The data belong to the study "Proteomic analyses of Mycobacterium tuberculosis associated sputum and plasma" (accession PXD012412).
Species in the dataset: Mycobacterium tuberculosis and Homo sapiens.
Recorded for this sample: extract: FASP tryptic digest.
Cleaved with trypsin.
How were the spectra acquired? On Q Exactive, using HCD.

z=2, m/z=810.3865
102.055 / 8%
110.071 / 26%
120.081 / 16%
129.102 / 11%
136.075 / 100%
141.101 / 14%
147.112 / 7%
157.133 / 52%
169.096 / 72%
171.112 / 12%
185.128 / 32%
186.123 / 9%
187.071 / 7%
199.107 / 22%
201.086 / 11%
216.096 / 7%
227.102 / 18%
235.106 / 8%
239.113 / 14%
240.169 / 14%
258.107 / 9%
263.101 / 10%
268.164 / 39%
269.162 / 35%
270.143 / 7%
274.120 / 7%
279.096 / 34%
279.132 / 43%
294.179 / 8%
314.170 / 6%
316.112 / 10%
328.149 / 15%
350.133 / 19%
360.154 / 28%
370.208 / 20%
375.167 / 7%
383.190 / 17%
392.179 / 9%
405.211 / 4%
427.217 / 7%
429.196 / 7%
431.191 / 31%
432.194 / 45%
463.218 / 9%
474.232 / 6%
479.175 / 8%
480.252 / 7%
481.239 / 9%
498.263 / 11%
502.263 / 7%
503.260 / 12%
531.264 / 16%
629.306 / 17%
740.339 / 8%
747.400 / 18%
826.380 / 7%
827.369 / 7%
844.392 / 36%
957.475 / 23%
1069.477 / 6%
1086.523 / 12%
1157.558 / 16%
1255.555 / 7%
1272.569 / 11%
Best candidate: ALYDAELSQMQTHI
Confidence: near certain
Error: -4.7 ppm
Intensity explained: 45%
Bonds covered: 10 of 13
Neutral mass: 1618.758 Da
Peptide ends: one end was not made by the enzyme
Residues whose order the peaks leave open: A1-L2, S8-Q9, H13-I14
Fragment ions:
102.055 / 8% "imm(E)"
110.071 / 26% "imm(H)"
120.081 / 16% "?"
129.102 / 11% "?"
136.075 / 100% "imm(Y)"
141.101 / 14% "?"
147.112 / 7% "?"
157.133 / 52% "a2"
169.096 / 72% "?"
171.112 / 12% "?"
185.128 / 32% "b2"
186.123 / 9% "?"
187.071 / 7% "?"
199.107 / 22% "?"
201.086 / 11% "?"
216.096 / 7% "?"
227.102 / 18% "?"
235.106 / 8% "?"
239.113 / 14% "?"
240.169 / 14% "?"
258.107 / 9% "?"
263.101 / 10% "?"
268.164 / 39% "?"
269.162 / 35% "y2"
270.143 / 7% "?"
274.120 / 7% "?"
279.096 / 34% "?"
279.132 / 43% "?"
294.179 / 8% "?"
314.170 / 6% "internal AEL"
316.112 / 10% "internal DAE"
328.149 / 15% "?"
350.133 / 19% "internal YDA"
360.154 / 28% "?"
370.208 / 20% "y3"
375.167 / 7% "?"
383.190 / 17% "?"
392.179 / 9% "internal LYD"
405.211 / 4% "?"
427.217 / 7% "?"
429.196 / 7% "internal DAEL"
431.191 / 31% "?"
432.194 / 45% "?"
463.218 / 9% "b4"
474.232 / 6% "?"
479.175 / 8% "internal YDAE"
480.252 / 7% "y4-H2O"
481.239 / 9% "y4-NH3"
498.263 / 11% "y4"
502.263 / 7% "?"
503.260 / 12% "?"
531.264 / 16% "?"
629.306 / 17% "y5"
740.339 / 8% "y6-NH3"
747.400 / 18% "?"
826.380 / 7% "y7-H2O"
827.369 / 7% "y7-NH3"
844.392 / 36% "y7"
957.475 / 23% "y8"
1069.477 / 6% "?"
1086.523 / 12% "y9"
1157.558 / 16% "y10"
1255.555 / 7% "y11-NH3"
1272.569 / 11% "y11"